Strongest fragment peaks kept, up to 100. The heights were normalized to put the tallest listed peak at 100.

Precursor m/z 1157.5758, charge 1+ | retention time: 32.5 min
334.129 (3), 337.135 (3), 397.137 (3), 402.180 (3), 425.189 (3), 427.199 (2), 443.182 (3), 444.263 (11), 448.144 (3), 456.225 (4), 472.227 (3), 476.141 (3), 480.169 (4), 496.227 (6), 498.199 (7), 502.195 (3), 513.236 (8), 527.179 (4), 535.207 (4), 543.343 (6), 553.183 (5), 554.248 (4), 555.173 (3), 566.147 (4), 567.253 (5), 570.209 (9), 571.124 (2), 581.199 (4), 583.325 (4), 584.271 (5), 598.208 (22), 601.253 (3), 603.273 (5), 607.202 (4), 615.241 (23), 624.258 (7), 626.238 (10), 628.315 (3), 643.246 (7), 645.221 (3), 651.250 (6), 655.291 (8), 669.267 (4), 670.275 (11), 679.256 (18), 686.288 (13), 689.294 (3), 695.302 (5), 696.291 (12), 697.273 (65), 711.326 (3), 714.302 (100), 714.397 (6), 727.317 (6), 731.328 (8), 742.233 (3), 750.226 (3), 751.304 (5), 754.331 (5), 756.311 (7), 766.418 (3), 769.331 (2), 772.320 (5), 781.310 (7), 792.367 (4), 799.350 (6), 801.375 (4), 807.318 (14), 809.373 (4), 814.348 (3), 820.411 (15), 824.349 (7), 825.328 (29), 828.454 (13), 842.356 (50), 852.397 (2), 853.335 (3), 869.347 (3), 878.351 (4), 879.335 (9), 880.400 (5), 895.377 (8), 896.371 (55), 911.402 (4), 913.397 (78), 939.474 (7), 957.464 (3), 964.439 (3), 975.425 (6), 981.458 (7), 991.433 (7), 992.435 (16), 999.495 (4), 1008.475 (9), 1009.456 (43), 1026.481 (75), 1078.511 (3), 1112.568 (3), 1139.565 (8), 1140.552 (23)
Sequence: AEENGNVQALL
Reliability: 0.99
Precursor mass error: -3.4 ppm | Intensity explained: 60% | Cleavages seen: 7 of 10 | Source protein: E3 ISG15--protein ligase HERC5 (HERC5, Q9UII4) | Taxon: Homo sapiens
Fragment matches: b7 714.302 | b9 913.397 | b10 1026.481 | b7-NH3 697.273 | b9-NH3 896.371 | b8 842.356 | b10-NH3 1009.456 | b8-NH3 825.328 | b6 615.241 | p-NH3 1140.552 | b6-NH3 598.208 | y8 828.454 | b7-H2O 696.291 | b10-H2O 1008.475 | p-H2O 1139.565 | b9-H2O 895.377 | b8-H2O 824.349 | y9-H2O 939.474 | y5 543.343 | y7 714.397

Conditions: Organism of origin: Homo sapiens. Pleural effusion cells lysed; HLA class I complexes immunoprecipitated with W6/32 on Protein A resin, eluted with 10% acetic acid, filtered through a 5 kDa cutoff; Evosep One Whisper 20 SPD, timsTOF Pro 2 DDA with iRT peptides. Conditions of this sample: material: pleural effusion cells; clinical group: epithelioid malignant pleural mesothelioma; extract: HLA class I peptides (W6/32 immunoprecipitation). The spectra come from peptides that were not subjected to protease digestion. The measurements were made on Bruker Daltonics timsTOF series.